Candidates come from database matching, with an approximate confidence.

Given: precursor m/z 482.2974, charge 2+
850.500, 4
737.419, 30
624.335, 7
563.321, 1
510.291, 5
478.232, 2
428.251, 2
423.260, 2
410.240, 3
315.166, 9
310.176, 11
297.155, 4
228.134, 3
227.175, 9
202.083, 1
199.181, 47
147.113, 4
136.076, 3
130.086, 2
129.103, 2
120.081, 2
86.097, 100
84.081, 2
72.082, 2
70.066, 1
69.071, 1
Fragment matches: y1 +K = 147.11; y2 +Y = 310.18; y3 +L = 423.26; y4 +S = 510.29; y5 +N = 624.34; y6 +I = 737.42; y7 +I = 850.50; b2 +LI = 227.18; y1-H2O = 129.10; y1-NH3 = 130.09; a2 = 199.18; internal-NS = 202.08; internal-IN = 228.13; internal-INS-H2O = 297.16; internal-INS = 315.17; internal-IINS = 428.25; internal-NSLY = 478.23; immonium K-NH3 = 84.08; immonium L/I = 86.10; immonium Y = 136.08
Leading candidate: LIINSLYK
Confidence: very high
Molecular formula: C46H78N10O12
Monoisotopic mass: 962.5801 Da
Mass error: +0.2 ppm
Matched intensity: 96%
Protein: Endoplasmin (Hsp90b1, P08113)
Position in protein: 88-95
Neutral mass: 962.580 Da
Residues the ladder does not order: none

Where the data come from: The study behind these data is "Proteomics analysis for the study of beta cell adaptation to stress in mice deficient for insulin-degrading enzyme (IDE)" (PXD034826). The sample was sourced from Mus musculus. Sample details: strain: NOD; material: pancreatic islets. Proteins were digested with trypsin. Spectra from timsTOF. Charge deconvolution was applied to those fragments whose charge was readable.